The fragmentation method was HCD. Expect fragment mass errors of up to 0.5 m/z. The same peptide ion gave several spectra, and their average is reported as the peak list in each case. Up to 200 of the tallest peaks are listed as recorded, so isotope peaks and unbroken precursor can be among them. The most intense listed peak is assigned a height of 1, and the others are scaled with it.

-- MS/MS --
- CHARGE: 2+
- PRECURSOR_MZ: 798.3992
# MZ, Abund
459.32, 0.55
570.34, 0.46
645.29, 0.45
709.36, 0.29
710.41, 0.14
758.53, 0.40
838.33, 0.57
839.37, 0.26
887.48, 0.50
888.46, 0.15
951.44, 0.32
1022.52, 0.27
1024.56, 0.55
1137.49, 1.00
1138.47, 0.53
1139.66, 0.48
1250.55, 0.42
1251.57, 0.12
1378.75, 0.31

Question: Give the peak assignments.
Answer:
  459.32 y4
  645.29 y6 +AD
  758.53 y7 +I
  887.48 y8 +E
  1024.56 y9 +H
  570.34 y10²⁺ +D
  709.36 b6
  838.33 b7 +E
  951.44 b8 +I
  1022.52 b9 +A
  1137.49 b10 +D
  1250.55 b11 +L
  1378.75 b12 +Q
  710.41 b6 M+1
  839.37 b7 M+1
  888.46 y8 M+1
  1138.47 b10 M+1
  1251.57 b11 M+1

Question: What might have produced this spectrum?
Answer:
1. IDDIDHEIADLQAK (confidence 99%)

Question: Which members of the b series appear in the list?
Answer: b6, b7, b8, b9, b10, b11 and b12.

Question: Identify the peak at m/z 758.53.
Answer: It is y7 at m/z 758.53: the last 7 residues (IADLQAK), charge 1+.

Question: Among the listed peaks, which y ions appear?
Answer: y4, y6, y7, y8, y9 and y10.

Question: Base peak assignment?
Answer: m/z 1137.49 is assigned as b10, that is, the first 10 residues (IDDIDHEIAD), charge 1+.